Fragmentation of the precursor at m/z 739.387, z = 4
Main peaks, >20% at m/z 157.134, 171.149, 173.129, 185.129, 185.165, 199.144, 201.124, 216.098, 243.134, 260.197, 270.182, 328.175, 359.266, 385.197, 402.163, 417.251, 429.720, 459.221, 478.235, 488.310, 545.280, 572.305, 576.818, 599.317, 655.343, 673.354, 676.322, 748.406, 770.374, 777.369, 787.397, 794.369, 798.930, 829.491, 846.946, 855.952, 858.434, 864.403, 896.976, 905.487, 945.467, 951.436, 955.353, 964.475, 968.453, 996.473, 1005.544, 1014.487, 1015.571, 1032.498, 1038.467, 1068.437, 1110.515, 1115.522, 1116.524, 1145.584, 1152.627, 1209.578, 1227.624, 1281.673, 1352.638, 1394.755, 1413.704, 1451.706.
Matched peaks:
787.397 b7
905.487 y16^2
855.952 y15^2
1014.487 b10-18
260.197 y2
1152.627 y10
572.305 b5
1015.571 y9
1032.498 b10
858.434 b8
216.098 int. TN
655.343 b6-18
429.720 b8^2
673.354 b6
798.930 y14^2
1281.673 y11
459.221 b4
173.129 int. SI-28
359.266 y3
576.818 y10^2
770.374 b7-17
201.124 int. SI
748.406 y13^2
488.310 y4
896.976 y16-17^2
1394.755 y12
385.197 b7-18^2
846.946 y15-18^2
243.134 int. EI
945.467 b9
1145.584 b11
328.175 b6-18^2
1227.624 b12-17
1005.544 y18^2
Best candidate: KNSEITNASSIVNTTLEHGEEVLEVIK
Probability correct: 99%
Modified residues: none | Chemical formula: C126H212N34O47 | Intensity explained: 59% | Backbone bonds with an ion: 18 of 26 | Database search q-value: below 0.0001 | Organism: Fusobacterium nucleatum | Measured neutral mass: 2953.519 Da | Order not shown by the fragments: K1-E4, G19-L23, I26-K27

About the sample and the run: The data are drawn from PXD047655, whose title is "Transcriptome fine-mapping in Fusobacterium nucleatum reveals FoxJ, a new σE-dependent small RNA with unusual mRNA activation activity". This sample is of Fusobacterium nucleatum subsp. nucleatum ATCC 23726 origin. Conditions of this sample: strain: ATCC 23726; material: cells; genome: NZ_CP028109.1. Cleavage enzyme: trypsin. Instrument and fragmentation method: Orbitrap Fusion, HCD.